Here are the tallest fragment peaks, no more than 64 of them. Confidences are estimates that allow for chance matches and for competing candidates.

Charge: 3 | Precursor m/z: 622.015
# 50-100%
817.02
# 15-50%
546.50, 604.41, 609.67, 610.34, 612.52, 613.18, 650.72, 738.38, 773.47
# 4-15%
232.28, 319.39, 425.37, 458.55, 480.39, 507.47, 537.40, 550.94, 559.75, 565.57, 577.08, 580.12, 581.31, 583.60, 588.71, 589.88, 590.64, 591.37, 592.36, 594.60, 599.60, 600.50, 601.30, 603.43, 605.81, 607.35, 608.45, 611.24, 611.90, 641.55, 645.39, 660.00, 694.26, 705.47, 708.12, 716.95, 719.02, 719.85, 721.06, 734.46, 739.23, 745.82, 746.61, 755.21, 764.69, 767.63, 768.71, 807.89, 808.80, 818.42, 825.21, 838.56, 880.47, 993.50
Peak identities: 232.28 [y(2) +GR], 319.39 [y(3) +S], 546.50 [y(5) +NL], 645.39 [y(6) +V], 746.61 [y(7) +T], 818.42 [y(16)^2], 592.36 [b(5)], 734.46 [b(7) +AA], 610.34 [b(12)^2], 660.00 [b(13)^2 +V], 716.95 [b(14)^2 +N], 773.47 [b(15)^2 +L], 817.02 [b(16)^2 +S], 550.94 [b(11)-18^2]
Best candidate: DLHLLAAPSSLTVNLSGR, very high, 99%
Mods: none
Theoretical neutral mass: 1863.0214 Da
Backbone bonds with an ion: 9 of 17
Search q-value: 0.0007
Neutral mass: 1863.023 Da

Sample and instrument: Species in the dataset: Bathymodiolus thermophilus and Bathymodiolus azoricus. For digestion, trypsin was used. Fragment tolerance: 0.5 m/z.